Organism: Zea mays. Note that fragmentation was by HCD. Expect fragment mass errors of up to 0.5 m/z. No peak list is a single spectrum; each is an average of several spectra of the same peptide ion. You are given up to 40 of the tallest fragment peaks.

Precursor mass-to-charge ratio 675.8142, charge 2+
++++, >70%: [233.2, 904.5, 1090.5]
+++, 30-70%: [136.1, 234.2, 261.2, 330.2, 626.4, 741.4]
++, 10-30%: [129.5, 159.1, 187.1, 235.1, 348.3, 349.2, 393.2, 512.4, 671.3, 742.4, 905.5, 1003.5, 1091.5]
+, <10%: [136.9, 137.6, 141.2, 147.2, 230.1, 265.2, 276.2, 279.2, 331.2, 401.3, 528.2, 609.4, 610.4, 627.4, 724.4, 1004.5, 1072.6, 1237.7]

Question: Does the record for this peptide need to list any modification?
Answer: No, none to report.

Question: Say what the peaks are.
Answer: [(147.2, "y1"), (234.2, "y2"), (349.2, "y3"), (512.4, "y4"), (626.4, "y5"), (741.4, "y6"), (904.5, "y7"), (1003.5, "y8"), (1090.5, "y9"), (1237.7, "y10"), (261.2, "b2"), (348.3, "b3"), (609.4, "y5-NH3"), (724.4, "y6-NH3"), (1072.6, "y9-H2O"), (330.2, "b3-H2O"), (233.2, "a2"), (136.1, "immonium Y"), (627.4, "y5 isotope"), (742.4, "y6 isotope"), (905.5, "y7 isotope"), (1004.5, "y8 isotope"), (1091.5, "y9 isotope")]

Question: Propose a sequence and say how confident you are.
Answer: LFSVYDNYDSK (high)

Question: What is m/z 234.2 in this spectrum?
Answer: m/z 234.2 = y2; the last 2 residues (SK), charge 1+.

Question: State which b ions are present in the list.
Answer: b2 and b3.

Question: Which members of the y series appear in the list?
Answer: y1, y2, y3, y4, y5, y6, y7, y8, y9 and y10.